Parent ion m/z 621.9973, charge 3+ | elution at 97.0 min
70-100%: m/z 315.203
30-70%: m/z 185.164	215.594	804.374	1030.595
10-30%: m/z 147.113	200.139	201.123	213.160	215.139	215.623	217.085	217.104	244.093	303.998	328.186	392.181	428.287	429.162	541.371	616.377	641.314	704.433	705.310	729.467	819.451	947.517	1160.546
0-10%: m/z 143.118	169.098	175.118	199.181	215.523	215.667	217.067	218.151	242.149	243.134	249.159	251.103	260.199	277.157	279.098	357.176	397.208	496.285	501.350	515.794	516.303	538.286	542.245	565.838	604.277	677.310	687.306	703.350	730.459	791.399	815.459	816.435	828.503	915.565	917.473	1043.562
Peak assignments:
147.113,y1
200.139,y2-H2O
201.123,y2-NH3
218.151,y2
315.203,y3
328.186,internal DLV
357.176,internal LQD
392.181,internal DYL
428.287,y4
429.162,internal PESD
541.371,y5
542.245,internal PESDL
641.314,internal PESDLV
677.310,a6
687.306,b6-H2O
704.433,y6
705.310,b6
804.374,b7
947.517,y8
1160.546,b10
Best candidate: YPESDLVLQDYLIPAK (confidence 99%)
Molecular formula: C87H134N18O27 | Explained intensity: 42% | Bonds covered: 9 of 15 | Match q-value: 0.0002 | From protein: Cholesterol side-chain cleavage enzyme, mitochondrial (CYP11A1, P00189) | Organism: Bos taurus | Measured neutral mass: 1862.970 Da | Residues the ladder does not order: Y1-L6, Q9-D10

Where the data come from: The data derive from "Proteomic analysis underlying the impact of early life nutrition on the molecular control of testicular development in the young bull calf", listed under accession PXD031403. Sampled organism(s): Bos taurus. Conditions of this sample: material: testes parenchyma. Protease used: trypsin. Instrument and fragmentation method: Q Exactive, HCD.